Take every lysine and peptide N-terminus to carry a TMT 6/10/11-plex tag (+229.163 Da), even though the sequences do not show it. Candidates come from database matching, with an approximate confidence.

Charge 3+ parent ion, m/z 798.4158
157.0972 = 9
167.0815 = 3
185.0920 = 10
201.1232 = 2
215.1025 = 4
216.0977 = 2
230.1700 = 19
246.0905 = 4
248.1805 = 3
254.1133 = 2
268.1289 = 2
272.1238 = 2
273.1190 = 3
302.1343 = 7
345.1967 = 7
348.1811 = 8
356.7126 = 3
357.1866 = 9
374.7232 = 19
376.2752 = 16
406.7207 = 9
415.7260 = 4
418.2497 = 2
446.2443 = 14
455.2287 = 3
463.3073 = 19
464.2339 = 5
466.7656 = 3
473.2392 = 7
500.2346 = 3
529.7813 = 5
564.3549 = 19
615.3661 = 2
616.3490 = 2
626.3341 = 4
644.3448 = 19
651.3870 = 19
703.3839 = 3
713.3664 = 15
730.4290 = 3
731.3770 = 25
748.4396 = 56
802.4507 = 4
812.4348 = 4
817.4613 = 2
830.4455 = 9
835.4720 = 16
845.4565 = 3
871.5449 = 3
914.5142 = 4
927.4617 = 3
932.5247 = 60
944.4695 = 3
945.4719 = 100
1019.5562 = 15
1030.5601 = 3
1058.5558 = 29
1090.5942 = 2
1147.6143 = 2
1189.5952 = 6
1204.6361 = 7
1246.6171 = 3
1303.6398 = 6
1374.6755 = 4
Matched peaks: 376.2752 (y1), 463.3073 (y2), 564.3549 (y3), 651.3870 (y4), 748.4396 (y5), 374.7232 (y5++), 835.4720 (y6), 932.5247 (y7), 466.7656 (y7++), 1019.5562 (y8), 1090.5942 (y9), 1147.6143 (y10), 1204.6361 (y11), 345.1967 (b1), 446.2443 (b2), 644.3448 (b4), 731.3770 (b5), 830.4455 (b6), 945.4719 (b7), 1058.5558 (b8), 1189.5952 (b9), 1246.6171 (b10), 1303.6398 (b11), 1374.6755 (b12), 730.4290 (y5-H2O), 817.4613 (y6-H2O), 914.5142 (y7-H2O), 626.3341 (b4-H2O), 713.3664 (b5-H2O), 812.4348 (b6-H2O), 927.4617 (b7-H2O), 418.2497 (a2), 616.3490 (a4), 703.3839 (a5), 802.4507 (a6), 1030.5601 (a8), 157.0972 (internal SP-CO), 167.0815 (internal SP-H2O), 185.0920 (internal SP), 215.1025 (internal VD), 216.0977 (internal GAS), 246.0905 (internal MGG), 254.1133 (internal SPS-H2O), 272.1238 (internal SPS), 273.1190 (internal GGAS), 302.1343 (internal SVD), 500.2346 (internal PTSVD), 230.1700 (tag ion)
Sequence: DTPTSVDLMGGASPSPSTSK
Assignment confidence: confident
Calculated monoisotopic mass: 2392.2198 Da; Error: +2.4 ppm; Explained intensity: 89%; Backbone bonds with an ion: 18 of 19; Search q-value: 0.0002; Organism: Drosophila melanogaster

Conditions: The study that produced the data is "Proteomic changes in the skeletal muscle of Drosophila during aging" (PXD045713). Species of origin: Drosophila melanogaster. Sample conditions: run type: fraction series; strain: w1118; material: thorax (skeletal muscle), male; mixed conditions: age 1 week and 8 weeks; fraction: 12. Proteins were proteolysed with trypsin. Measured on Orbitrap Fusion (HCD).